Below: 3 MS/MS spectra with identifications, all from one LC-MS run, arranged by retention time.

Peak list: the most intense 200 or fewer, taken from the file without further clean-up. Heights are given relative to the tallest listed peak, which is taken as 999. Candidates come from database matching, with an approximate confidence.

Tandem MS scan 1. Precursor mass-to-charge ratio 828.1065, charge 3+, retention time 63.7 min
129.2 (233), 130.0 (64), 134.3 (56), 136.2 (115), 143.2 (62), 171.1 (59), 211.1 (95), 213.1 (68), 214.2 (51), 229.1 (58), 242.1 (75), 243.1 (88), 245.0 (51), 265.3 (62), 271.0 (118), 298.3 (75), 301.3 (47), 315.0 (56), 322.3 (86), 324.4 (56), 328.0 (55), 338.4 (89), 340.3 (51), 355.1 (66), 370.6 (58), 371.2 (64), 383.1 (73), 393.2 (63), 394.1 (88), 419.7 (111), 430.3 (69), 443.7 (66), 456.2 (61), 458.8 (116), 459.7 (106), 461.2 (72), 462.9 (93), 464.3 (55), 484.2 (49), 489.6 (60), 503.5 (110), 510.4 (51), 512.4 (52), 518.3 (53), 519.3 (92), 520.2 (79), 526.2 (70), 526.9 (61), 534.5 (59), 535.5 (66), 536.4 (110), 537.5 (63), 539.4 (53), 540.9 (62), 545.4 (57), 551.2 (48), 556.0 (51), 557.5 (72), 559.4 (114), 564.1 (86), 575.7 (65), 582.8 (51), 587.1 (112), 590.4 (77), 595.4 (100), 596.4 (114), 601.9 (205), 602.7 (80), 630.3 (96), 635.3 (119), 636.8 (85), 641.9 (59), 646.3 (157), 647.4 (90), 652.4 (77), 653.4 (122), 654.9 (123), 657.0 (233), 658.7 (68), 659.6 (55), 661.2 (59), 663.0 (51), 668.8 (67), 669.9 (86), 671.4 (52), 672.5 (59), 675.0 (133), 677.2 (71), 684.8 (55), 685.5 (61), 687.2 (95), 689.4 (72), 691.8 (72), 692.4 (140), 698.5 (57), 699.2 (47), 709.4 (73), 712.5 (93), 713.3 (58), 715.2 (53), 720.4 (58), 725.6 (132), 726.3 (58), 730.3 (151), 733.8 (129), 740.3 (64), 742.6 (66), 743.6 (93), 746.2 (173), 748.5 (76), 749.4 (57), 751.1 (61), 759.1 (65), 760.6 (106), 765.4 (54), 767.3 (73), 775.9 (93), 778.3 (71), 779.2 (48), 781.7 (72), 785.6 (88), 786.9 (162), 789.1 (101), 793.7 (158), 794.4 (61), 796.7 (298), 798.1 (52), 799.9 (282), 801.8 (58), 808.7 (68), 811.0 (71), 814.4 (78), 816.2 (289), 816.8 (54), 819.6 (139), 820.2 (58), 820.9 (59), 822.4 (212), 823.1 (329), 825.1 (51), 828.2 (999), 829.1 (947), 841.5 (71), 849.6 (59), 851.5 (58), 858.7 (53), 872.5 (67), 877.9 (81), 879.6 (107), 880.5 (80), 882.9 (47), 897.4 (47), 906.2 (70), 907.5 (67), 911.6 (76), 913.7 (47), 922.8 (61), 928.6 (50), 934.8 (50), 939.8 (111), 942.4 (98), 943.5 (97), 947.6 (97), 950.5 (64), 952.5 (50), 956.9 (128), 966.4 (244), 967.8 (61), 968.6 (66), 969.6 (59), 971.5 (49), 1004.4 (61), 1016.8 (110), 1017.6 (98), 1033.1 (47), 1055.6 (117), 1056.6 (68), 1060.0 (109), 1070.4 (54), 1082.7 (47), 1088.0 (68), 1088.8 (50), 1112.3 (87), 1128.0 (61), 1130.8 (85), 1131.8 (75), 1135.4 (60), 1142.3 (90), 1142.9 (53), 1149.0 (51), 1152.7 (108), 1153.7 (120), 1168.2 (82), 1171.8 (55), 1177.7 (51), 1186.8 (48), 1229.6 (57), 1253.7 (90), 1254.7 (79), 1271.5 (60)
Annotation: [(136.2, "Y immonium"), (464.3, "y4"), (595.4, "y5"), (596.4, "b5"), (652.4, "y6"), (709.4, "b13^2"), (733.8, "y15^2"), (759.1, "b14^2"), (765.4, "y7"), (798.1, "y16^2"), (822.4, "precursor-H2O^3"), (879.6, "y8 or y17^2"), (966.4, "y9"), (1112.3, "b21^2 or y21-H2O^2"), (1152.7, "y11"), (1177.7, "y22^2"), (1229.6, "b11"), (1253.7, "y12"), (1254.7, "y12 M+1")]
Assignment: KLKPEEYQGGVTSVSNLGMFGIK
Estimated probability: 99%
Alternative assignments: n/a
Calculated mass: 2481.2937 Da | Mass error: +1.6 ppm | Share of listed intensity explained: 10% | Measured neutral mass: 2481.298 Da

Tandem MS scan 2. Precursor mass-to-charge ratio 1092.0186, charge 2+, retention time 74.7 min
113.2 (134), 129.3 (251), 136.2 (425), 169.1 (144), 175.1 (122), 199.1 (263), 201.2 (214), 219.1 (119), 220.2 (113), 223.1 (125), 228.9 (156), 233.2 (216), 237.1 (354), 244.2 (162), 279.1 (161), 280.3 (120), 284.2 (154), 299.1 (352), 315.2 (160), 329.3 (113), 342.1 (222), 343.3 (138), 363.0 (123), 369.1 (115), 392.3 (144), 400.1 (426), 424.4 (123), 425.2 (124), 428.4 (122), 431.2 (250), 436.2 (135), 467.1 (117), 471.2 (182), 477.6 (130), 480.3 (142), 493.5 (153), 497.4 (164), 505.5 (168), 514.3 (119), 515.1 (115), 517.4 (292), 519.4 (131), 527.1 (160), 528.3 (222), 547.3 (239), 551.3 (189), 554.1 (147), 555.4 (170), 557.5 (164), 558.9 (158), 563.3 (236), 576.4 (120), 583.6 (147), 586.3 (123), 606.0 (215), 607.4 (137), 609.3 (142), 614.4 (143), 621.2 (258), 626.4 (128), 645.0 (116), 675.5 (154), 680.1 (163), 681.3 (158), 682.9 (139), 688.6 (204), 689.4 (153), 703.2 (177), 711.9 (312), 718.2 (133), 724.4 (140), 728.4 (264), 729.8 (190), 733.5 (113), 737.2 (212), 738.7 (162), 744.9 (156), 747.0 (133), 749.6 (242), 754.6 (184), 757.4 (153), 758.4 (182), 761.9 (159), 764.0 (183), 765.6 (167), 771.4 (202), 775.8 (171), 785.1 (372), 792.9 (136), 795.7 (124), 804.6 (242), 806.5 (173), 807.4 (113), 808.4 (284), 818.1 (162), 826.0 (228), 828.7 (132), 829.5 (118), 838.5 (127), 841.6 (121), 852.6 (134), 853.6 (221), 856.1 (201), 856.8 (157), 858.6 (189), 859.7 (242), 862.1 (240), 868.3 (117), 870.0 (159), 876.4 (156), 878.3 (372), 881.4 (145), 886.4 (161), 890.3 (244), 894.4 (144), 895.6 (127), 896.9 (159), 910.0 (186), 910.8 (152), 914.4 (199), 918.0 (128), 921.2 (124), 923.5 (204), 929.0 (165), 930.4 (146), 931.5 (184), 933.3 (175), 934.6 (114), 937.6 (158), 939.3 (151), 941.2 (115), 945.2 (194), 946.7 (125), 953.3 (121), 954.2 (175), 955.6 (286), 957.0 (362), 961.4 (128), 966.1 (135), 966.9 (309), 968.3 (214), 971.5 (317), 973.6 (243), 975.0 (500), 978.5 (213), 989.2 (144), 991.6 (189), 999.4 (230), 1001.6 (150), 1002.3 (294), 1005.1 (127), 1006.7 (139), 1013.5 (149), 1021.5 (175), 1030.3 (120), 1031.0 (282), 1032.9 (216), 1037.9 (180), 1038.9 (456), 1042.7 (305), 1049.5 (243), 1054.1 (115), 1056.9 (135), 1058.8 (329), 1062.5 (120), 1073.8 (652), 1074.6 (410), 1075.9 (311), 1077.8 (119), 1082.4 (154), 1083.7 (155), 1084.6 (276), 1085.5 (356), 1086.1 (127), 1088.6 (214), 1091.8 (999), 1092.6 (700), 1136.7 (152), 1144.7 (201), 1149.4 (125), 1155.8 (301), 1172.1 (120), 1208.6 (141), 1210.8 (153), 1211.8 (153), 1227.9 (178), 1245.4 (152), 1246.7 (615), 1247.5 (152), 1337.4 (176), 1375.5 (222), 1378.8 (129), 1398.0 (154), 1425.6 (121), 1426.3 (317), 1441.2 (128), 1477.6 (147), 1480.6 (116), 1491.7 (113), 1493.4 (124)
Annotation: [(136.2, "Y immonium"), (175.1, "y1"), (219.1, "b2-H2O"), (237.1, "b2"), (400.1, "b3"), (431.2, "y5"), (471.2, "b4"), (528.3, "b5"), (675.5, "b6"), (688.6, "y8"), (937.6, "b8"), (1042.7, "y21^2"), (1246.7, "y14"), (1247.5, "y14 M+1")]
Assignment: VHYAGFFDPGFGLSEAGGAGAR
Estimated probability: 99%
Alternative assignments: n/a
Calculated mass: 2182.0232 Da | Mass error: -0.3 ppm | Share of listed intensity explained: 9% | Measured neutral mass: 2182.023 Da

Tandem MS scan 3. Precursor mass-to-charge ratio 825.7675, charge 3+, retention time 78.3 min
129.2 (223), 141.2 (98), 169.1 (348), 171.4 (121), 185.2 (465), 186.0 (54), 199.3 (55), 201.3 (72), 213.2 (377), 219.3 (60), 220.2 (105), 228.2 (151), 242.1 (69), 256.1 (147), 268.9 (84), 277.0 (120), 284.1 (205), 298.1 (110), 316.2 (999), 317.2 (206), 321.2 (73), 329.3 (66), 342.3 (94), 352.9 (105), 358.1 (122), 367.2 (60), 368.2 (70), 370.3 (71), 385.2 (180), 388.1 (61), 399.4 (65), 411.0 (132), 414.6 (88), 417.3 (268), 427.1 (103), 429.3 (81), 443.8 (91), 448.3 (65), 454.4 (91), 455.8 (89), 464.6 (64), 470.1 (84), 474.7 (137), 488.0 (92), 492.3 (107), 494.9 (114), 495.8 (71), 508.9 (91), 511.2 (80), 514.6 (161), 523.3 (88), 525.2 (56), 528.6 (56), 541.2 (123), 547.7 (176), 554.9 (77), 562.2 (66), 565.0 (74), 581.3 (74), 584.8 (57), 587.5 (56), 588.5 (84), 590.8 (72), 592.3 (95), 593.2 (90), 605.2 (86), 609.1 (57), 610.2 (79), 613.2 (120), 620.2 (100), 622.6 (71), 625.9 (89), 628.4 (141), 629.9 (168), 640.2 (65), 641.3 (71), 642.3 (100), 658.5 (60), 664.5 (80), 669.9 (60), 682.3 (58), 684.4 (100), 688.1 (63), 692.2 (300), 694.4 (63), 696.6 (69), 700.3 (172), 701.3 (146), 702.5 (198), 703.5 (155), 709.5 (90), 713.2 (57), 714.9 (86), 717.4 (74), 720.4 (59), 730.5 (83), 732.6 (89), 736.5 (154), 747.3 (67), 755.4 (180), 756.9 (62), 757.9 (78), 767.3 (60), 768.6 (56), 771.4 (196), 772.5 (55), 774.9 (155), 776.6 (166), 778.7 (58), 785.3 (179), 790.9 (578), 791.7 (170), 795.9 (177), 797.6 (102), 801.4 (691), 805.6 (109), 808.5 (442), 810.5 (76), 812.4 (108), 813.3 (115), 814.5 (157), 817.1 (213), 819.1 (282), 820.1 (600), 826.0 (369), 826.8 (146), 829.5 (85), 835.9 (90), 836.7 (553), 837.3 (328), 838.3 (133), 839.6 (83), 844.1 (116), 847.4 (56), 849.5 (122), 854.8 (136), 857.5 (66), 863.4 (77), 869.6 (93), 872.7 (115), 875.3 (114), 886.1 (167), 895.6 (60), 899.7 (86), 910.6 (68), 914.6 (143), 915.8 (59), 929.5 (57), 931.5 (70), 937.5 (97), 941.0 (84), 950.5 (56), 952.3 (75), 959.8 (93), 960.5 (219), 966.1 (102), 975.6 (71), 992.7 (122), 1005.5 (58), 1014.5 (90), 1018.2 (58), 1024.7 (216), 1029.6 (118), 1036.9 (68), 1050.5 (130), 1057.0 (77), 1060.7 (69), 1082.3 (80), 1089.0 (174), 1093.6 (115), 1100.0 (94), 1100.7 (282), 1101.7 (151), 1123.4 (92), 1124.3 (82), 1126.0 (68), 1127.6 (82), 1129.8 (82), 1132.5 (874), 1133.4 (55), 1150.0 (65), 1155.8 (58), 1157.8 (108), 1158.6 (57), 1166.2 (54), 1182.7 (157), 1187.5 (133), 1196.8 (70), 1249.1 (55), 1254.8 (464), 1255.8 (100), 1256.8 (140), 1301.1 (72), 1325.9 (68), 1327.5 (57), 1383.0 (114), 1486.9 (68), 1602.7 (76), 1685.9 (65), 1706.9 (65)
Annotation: [(185.2, "a2"), (213.2, "b2"), (429.3, "b4"), (587.5, "y5"), (684.4, "y6-H2O"), (692.2, "y13^2"), (702.5, "y6"), (801.4, "y15^2 or y7"), (820.1, "precursor-H2O^3"), (836.7, "y16^2"), (857.5, "b8-H2O"), (886.1, "y17^2"), (914.6, "y8"), (959.8, "y18^2"), (1093.6, "b10"), (1100.7, "y10"), (1101.7, "y10 M+1"), (1132.5, "y21^2"), (1157.8, "y11"), (1158.6, "y11 M+1"), (1254.8, "y12"), (1255.8, "y12 M+1")]
Assignment: LVSEEM[Oxidation]VASMKPGSVLVDLAVER
Estimated probability: 85%
Alternative assignments: LVSEEMVASM[Oxidation]KPGSVLVDLAVER (10%)
Calculated mass: 2474.2760 Da | Mass error: +1.9 ppm | Share of listed intensity explained: 23% | Measured neutral mass: 2474.281 Da

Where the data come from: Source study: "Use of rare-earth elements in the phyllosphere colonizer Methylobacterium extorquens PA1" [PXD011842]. The sample originates from Methylorubrum extorquens PA1. Sample details: strain: PA1; material: bacterial cells; setting: in planta (Arabidopsis thaliana phyllosphere). Enzyme used for proteolysis: trypsin. These are HCD spectra acquired on Orbitrap Fusion. Low-resolution MS/MS; allow 0.5 m/z on fragment masses.